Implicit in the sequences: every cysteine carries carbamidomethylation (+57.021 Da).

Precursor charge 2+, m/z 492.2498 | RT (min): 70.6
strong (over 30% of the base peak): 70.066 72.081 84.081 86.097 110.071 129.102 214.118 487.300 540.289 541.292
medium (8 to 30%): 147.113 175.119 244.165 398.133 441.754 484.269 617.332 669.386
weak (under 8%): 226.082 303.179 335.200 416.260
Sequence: (pyro)-QNDGVALQR
Estimated confidence: 99%
Modified residues: cyclisation to pyroglutamate on the N-terminus
Formula: C40H66N14O15
Error: +1.9 ppm
Bonds covered: 6 of 8
Species: Pseudomonas putida
Measured neutral mass: 982.485 Da
Order not fixed by the main ion series: Q1-N2, D3-G4
Marked peaks:
- 86.097: immonium L/I
- 487.300: y4
- 72.081: immonium V
- 175.119: y1
- 398.133: b4
- 226.082: b2
- 303.179: y2
- 416.260: y3

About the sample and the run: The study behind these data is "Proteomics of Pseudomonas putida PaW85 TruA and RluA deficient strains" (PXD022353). Sample origin: Pseudomonas putida KT2440. Experimental condition: strain: PaW85 (KT2440 isogenic); material: whole cells; genotype: truA deletion; medium: M9 glucose + casamino acids; time: mid-log phase. Enzyme: trypsin. Mass spectrometer: LTQ Orbitrap XL.